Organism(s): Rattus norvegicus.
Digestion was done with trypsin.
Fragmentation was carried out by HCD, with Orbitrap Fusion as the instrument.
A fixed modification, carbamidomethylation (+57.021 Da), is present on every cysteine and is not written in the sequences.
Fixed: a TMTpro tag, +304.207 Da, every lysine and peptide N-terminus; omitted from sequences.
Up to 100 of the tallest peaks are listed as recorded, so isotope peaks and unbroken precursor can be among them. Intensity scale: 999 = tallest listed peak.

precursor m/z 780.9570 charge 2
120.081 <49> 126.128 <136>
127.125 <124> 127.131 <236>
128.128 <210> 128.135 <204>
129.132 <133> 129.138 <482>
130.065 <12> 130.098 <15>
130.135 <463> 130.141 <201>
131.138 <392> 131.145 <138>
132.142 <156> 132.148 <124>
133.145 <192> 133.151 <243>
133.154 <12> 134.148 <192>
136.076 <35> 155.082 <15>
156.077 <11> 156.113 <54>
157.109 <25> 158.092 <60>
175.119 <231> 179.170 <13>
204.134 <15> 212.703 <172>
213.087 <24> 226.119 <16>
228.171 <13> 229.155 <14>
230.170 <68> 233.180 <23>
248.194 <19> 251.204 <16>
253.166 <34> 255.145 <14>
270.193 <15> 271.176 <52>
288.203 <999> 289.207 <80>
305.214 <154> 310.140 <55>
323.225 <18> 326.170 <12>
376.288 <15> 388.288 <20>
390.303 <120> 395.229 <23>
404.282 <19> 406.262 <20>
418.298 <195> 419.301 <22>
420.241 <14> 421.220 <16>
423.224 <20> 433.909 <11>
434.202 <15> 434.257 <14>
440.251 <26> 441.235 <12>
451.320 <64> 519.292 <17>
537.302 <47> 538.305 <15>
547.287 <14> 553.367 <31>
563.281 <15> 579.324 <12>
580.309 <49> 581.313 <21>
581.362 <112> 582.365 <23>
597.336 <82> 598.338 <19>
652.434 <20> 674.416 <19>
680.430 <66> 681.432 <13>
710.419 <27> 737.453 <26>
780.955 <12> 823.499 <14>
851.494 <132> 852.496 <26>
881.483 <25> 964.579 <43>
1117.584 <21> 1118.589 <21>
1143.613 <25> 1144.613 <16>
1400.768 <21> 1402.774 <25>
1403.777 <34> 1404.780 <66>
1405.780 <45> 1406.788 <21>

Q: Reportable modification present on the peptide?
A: No, nothing to report.

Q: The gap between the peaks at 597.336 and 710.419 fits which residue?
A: A residue mass of 113.084, that of leucine or isoleucine (L/I), matches the observed gap of 113.083.

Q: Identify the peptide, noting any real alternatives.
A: IYVGNLPPDIR
Certainty: near certain, 99%
Could also be: none

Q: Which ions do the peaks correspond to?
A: 126.128 -> reporter ion; 127.125 -> reporter ion; 127.131 -> reporter ion; 128.128 -> reporter ion; 128.135 -> reporter ion; 129.132 -> reporter ion; 129.138 -> reporter ion; 130.135 -> reporter ion; 130.141 -> reporter ion; 131.138 -> reporter ion; 131.145 -> reporter ion; 132.142 -> reporter ion; 132.148 -> reporter ion; 133.145 -> reporter ion; 133.151 -> reporter ion; 133.154 -> reporter ion; 134.148 -> reporter ion; 136.076 -> imm. Y; 157.109 -> y1-18; 158.092 -> y1-17; 175.119 -> y1; 213.087 -> PD internal; 270.193 -> y2-18; 271.176 -> y2-17; 288.203 -> y2; 289.207 -> y2 M+1; 305.214 -> tag ion; 310.140 -> PPD internal; 326.170 -> PDI internal; 390.303 -> a1; 418.298 -> b1; 419.301 -> b1 M+1; 423.224 -> LPPD internal; 434.202 -> YVGN internal; 553.367 -> a2; 579.324 -> y5-18; 580.309 -> y5-17; 581.313 -> y5-17 M+1; 581.362 -> b2; 582.365 -> b2 M+1; 597.336 -> y5; 598.338 -> y5 M+1; 652.434 -> a3; 680.430 -> b3; 681.432 -> b3 M+1; 710.419 -> y6; 737.453 -> b4; 780.955 -> parent^2; 823.499 -> a5; 851.494 -> b5; 852.496 -> b5 M+1; 881.483 -> y8; 964.579 -> b6; 1143.613 -> y10; 1144.613 -> y10 M+1

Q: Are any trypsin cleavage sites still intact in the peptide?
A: None present.

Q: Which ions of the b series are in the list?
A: b1, b2, b3, b4, b5 and b6.